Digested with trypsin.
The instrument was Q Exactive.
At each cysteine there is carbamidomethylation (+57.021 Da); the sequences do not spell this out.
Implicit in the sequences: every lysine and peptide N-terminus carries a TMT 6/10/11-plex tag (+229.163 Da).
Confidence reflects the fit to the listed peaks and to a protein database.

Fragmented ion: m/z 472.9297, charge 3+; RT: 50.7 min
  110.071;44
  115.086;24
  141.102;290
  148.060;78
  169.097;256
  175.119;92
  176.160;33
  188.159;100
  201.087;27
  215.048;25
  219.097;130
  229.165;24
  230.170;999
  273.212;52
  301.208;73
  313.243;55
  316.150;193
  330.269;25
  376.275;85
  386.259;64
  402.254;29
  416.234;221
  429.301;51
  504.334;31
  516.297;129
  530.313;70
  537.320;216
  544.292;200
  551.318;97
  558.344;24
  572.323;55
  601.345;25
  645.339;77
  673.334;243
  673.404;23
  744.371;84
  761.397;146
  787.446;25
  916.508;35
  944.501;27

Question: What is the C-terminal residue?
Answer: E = glutamate.

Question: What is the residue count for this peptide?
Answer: It has 10 residues.

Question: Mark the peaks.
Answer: 148.06 = y1, 201.09 = y2-H2O, 219.10 = y2, 230.17 = whole tag, 273.21 = a1, 301.21 = b1, 316.15 = y3, 416.23 = b2, 516.30 = a4, 544.29 = b4, 551.32 = b7 2+, 558.34 = int EAK, 645.34 = a5, 673.33 = b5, 673.40 = y4, 744.37 = b6

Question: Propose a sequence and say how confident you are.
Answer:
1. ADGAEAKPAE [99%]

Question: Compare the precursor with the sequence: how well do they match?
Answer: The calculated m/z is 472.9293, so the error is +0.8 ppm.

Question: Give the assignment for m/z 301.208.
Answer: You are looking at b1 at m/z 301.208, which corresponds to the first residue (A), charge 1+.

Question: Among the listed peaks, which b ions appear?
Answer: b1, b2, b4, b5, b6 and b7.

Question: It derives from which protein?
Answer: Myosin-9 (MYH9, P35579), residues 1951 to 1960.